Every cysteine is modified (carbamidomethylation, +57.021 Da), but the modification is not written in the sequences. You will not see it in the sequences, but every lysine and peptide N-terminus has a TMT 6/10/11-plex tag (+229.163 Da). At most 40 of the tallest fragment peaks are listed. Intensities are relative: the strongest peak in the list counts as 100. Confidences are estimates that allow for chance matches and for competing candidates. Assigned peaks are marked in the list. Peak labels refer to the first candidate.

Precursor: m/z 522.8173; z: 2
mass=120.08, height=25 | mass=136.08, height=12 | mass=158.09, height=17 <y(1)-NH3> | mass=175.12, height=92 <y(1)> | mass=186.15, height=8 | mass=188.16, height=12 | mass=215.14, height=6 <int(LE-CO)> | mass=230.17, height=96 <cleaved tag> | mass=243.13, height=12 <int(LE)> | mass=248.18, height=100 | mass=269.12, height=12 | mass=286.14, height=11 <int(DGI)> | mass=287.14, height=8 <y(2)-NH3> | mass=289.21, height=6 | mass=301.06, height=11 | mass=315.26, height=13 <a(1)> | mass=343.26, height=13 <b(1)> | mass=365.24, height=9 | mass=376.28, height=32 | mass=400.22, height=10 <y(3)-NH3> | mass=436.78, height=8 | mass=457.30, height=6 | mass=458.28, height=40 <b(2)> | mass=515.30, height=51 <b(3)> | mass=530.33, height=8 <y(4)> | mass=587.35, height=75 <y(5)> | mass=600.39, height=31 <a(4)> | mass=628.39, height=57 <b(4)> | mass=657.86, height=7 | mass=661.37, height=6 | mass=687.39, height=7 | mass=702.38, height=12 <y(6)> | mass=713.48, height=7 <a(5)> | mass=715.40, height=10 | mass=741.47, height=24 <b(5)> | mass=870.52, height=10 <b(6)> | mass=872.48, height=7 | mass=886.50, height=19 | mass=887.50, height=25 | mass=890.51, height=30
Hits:
1) IDGILER | 0.95
PTMs: only the fixed ones
Elemental formula: C43[13C]4H82N11[15N]O14
Calculated monoisotopic mass: 1043.6178 Da
Matched intensity: 63%
Bond coverage: 6 of 6
Measured neutral mass: 1043.620 Da
Stretches of unproven order: none

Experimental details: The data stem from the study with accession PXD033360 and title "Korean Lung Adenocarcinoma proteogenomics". Organism of origin: Homo sapiens. The sample: material: lung tissue; clinical group: never-smoker lung adenocarcinoma without EGFR or ALK alteration; extract: tryptic peptides, high-pH reversed-phase fraction, global proteome; fraction: 20. Proteolytic enzyme: trypsin. Setup: Q Exactive, HCD.